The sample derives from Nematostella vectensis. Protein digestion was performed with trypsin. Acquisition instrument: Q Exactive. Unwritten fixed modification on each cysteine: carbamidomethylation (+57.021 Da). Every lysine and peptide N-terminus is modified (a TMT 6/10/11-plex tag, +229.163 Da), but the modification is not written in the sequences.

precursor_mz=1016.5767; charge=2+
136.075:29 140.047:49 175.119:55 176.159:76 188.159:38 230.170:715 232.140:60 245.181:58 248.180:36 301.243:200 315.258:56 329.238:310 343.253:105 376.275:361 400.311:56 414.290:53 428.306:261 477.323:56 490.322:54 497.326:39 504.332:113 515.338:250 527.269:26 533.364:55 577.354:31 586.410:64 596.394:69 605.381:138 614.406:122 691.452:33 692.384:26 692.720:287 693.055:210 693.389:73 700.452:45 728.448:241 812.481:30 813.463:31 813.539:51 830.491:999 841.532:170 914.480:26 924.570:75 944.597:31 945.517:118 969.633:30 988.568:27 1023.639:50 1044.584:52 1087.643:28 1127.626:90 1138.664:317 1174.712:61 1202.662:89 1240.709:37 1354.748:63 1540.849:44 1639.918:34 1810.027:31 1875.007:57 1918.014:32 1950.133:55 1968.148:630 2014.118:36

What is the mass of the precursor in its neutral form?
The m/z less the proton mass (1.00728), all multiplied by 2, is 2031.139 Da.

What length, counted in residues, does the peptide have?
A total of 14 residues.

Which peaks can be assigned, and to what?
- 376.275: y1 +K
- 504.332: y2 +Q
- 605.381: y3 +T
- 830.491: y5 +PQ
- 945.517: y6 +D
- 1044.584: y7 +V
- 329.238: b1 +V
- 428.306: b2 +V
- 515.338: b3 +S
- 614.406: b4 +V
- 728.448: b5 +N
- 841.532: b6 +L
- 988.568: b7 +M(ox)
- 1087.643: b8 +V
- 1202.662: b9 +D
- 812.481: y5-H2O
- 813.463: y5-NH3
- 1127.626: y8-CH4SO
- 1240.709: y9-CH4SO
- 1354.748: y10-CH4SO
- 1540.849: y12-CH4SO
- 1639.918: y13-CH4SO
- 497.326: b3-H2O
- 596.394: b4-H2O
- 924.570: b7-CH4SO
- 1023.639: b8-CH4SO
- 1138.664: b9-CH4SO
- 301.243: a1
- 400.311: a2
- 586.410: a4
- 700.452: a5
- 813.539: a6
- 230.170: whole tag

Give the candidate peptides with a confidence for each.
  VVSVNLM(ox)VDPQTQK [99%]

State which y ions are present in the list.
y1, y2, y3, y5, y6 and y7.

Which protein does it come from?
RRM domain-containing protein (NEMVEDRAFT_v1g129799, A7SSE1), residues 120 to 133.